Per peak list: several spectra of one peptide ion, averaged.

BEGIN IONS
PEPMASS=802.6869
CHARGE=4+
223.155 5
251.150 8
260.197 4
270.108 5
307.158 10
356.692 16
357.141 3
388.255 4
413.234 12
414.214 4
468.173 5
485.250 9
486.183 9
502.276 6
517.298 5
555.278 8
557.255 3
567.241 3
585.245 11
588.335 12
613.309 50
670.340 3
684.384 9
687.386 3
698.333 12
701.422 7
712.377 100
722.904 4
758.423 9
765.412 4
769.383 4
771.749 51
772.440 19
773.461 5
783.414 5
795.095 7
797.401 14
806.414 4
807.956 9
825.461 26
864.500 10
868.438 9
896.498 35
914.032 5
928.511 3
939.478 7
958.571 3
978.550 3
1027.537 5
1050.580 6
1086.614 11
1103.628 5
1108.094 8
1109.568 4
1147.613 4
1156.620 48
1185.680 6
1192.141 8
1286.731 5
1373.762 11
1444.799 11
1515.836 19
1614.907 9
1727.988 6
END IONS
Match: HIYAQVIAPNGSEVLVAASTVEK(+58.01)AIAEQLK, 0.99
Elemental formula: C143H235N37O46; Calculated mass: 3206.7187 Da; Explained intensity: 53%; Source protein: Large ribosomal subunit protein uL18 (rplR, P0C018); Location: 34-63
Annotated peaks: {"a2": 223.155, "b2": 251.150, "y2": 260.197, "b5²⁺": 307.158, "b6²⁺": 356.692, "y3": 388.255, "b7²⁺": 413.234, "b3": 414.214, "b4": 485.250, "y4": 517.298, "y5": 588.335, "b5": 613.309, "a6": 684.384, "y6": 701.422, "b6": 712.377, "y23³⁺": 795.095, "b7": 825.461, "b8": 896.498, "y21²⁺": 1108.094, "y22²⁺": 1156.620, "y23²⁺": 1192.141}

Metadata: The biological material was derived from Escherichia coli. Fragmentation was done with HCD.